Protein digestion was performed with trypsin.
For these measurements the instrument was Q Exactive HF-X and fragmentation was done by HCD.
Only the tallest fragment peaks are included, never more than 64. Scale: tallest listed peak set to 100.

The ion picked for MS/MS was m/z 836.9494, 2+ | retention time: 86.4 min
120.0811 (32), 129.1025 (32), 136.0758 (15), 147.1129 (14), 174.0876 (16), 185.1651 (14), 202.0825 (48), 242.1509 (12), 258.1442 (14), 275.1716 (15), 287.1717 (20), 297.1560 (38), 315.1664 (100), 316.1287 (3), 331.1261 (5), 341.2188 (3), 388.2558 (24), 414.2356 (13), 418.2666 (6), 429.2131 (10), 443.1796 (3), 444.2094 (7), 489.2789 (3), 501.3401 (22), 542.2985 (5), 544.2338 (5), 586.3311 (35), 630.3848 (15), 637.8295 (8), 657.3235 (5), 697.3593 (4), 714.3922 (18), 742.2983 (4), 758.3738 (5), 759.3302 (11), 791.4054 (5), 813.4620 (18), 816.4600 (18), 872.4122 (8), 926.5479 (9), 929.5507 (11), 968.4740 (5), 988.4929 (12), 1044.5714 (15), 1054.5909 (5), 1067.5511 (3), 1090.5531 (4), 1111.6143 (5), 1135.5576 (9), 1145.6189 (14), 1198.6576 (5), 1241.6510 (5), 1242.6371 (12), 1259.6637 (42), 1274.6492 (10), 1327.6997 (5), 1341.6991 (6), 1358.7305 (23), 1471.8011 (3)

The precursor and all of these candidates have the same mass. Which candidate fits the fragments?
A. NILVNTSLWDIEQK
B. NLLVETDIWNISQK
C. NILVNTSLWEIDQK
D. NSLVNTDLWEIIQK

D
Ion types: b and y; matched: 3 for A, 3 for B, 3 for C and 14 for D.

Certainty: near certain
Interpreted peaks:
y1-H2O+ 129.1025
y1+ 147.1129
a2+ 174.0876
b2+ 202.0825
int. IQ 242.1509
y2-NH3+ 258.1442
y2+ 275.1716
a3+ 287.1717
b3-H2O+ 297.1560
b3+ 315.1664
int. WE 316.1287
int. NTD 331.1261
y3+ 388.2558
b4+ 414.2356
int. LWE 429.2131
int. NTDL 444.2094
y4+ 501.3401
int. LWEI 542.2985
y5+ 630.3848
y6+ 816.4600
y7+ 929.5507
y8+ 1044.5714
y9+ 1145.6189
y10-H2O+ 1241.6510
y10-NH3+ 1242.6371
y10+ 1259.6637
y11-NH3+ 1341.6991
y11+ 1358.7305
Likely interfering peptide: AYLFAHVADFVPSEESDLVGTLK [z=3] - y4+ 418.2666, b9+ 988.4929, b10+ 1135.5576, y12+ 1274.6492